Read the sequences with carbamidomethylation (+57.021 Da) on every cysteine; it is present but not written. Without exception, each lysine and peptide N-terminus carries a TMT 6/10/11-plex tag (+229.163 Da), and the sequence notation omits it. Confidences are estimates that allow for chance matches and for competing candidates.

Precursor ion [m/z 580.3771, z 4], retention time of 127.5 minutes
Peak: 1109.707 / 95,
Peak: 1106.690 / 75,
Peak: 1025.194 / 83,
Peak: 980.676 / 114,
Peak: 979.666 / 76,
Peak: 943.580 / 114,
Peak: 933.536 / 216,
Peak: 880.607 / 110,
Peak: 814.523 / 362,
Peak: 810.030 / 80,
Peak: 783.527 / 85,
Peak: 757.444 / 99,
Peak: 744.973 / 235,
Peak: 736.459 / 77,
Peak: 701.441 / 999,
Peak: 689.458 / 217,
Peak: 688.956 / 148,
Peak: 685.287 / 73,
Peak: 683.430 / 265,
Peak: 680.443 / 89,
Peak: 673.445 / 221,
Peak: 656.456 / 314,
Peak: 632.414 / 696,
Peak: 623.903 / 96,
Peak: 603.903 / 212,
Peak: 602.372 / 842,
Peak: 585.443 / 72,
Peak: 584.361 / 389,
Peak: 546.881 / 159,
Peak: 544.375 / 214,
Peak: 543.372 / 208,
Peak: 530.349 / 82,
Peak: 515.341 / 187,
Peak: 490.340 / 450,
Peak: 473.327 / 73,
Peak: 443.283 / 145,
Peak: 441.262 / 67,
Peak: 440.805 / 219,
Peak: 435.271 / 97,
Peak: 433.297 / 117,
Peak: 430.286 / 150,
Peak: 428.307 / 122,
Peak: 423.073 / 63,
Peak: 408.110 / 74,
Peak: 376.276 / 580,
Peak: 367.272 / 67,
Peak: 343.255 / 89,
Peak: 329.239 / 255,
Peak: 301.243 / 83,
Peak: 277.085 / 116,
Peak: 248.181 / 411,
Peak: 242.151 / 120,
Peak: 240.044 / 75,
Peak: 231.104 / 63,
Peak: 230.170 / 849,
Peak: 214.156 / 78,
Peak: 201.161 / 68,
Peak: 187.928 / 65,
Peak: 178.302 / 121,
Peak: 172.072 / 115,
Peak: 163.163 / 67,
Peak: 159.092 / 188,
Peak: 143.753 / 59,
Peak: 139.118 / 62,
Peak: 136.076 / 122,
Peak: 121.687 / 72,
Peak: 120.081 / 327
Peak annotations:
y1 +K: 376.28
y2^2+ +K: 367.27
y3 +F: 880.61
y3^2+: 440.81
y4 +V: 979.67
y4^2+: 490.34
y5^2+ +I: 546.88
y6^2+ +N: 603.90
y7^2+ +G: 632.41
y8^2+ +L: 688.96
b1 +V: 329.24
b2 +V: 428.31
b3 +S: 515.34
b4 +S: 602.37
b5 +V: 701.44
b6 +L: 814.52
y7-NH3^2+: 623.90
y8-NH3^2+: 680.44
b4-H2O: 584.36
b5-H2O: 683.43
a1: 301.24
a5: 673.45
internal-GN: 172.07
internal-LQ-CO: 214.16
internal-LQ: 242.15
F immonium: 120.08
whole tag: 230.17
y8^2+ isotope: 689.46
Proposed sequence: VVSSVLQLGNIVFKK (very high)
PTMs: only the fixed ones; Formula: C100[13C]12H191N22[15N]3O26; Monoisotopic mass: 2317.4706 Da; Precursor error: +3.8 ppm; Intensity explained: 64%; Cleavages seen: 14 of 14; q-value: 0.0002; Observed mass: 2317.479 Da; Order not fixed by the main ion series: none

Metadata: Sampled organism(s): Mus musculus. Proteins were subjected to digestion with trypsin. What were the spectra measured on? Orbitrap Fusion Lumos.